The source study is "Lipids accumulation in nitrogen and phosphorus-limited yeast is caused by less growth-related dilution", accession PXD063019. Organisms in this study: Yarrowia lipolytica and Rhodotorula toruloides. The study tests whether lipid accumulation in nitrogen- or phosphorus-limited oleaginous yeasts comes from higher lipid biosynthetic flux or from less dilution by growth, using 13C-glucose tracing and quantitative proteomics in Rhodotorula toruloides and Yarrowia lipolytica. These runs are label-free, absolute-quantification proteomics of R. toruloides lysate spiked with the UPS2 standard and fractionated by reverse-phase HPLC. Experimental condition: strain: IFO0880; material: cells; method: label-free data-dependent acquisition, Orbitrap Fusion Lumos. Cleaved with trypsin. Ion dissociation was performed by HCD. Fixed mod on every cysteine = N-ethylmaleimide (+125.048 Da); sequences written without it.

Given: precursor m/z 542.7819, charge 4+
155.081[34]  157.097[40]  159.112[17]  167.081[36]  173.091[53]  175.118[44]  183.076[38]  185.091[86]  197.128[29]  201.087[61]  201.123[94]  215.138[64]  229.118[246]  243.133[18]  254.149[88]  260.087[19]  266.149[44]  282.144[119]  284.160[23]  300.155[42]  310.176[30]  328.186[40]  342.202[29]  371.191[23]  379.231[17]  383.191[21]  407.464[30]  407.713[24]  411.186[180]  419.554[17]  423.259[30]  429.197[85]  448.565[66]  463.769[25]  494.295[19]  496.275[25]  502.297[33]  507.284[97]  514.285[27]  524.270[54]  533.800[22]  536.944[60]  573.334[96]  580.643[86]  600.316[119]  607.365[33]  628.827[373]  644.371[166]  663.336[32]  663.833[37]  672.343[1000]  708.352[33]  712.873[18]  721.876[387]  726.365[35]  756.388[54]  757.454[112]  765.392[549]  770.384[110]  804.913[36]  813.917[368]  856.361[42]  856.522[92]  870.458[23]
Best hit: EAVEIPSVSGDASYRPHVVR (prob. 0.99)
Modifications: none; Precursor error: -1.7 ppm; Share of listed intensity explained: 75%; Bonds covered: 13 of 19; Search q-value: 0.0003; Observed mass: 2167.098 Da
Ions assigned: 157.097 int PS-CO; 167.081 int PS-H2O; 173.091 a2; 175.118 y1; 183.076 b2-H2O; 185.091 int PS; 201.087 b2; 215.138 int EI-CO; 243.133 int EI; 260.087 int SGD; 266.149 int PSV-H2O; 282.144 b3-H2O; 284.160 int PSV; 300.155 b3; 342.202 int VEI; 371.191 int PSVS; 411.186 b4-H2O; 419.554 y11+++; 429.197 b4; 448.565 y12+++; 463.769 y7++; 507.284 y8++; 524.270 b5-H2O; 533.800 y9-H2O++; 580.643 y16+++; 600.316 y10++; 607.365 y5; 628.827 y11++; 663.336 y12-H2O++; 663.833 y12-NH3++; 672.343 y12++; 708.352 b7-H2O; 712.873 y13-H2O++; 721.876 y13++; 726.365 b7; 756.388 y14-H2O++; 765.392 y14++; 804.913 y15-H2O++; 813.917 y15++; 870.458 y16++
Probably co-isolated: EVVLAAANIGK, charge 2, m/z 542.82; its peaks: 229.118 b2; 328.186 b3; 502.297 y5; 573.334 y6; 644.371 y7; 757.454 y8; 856.522 y9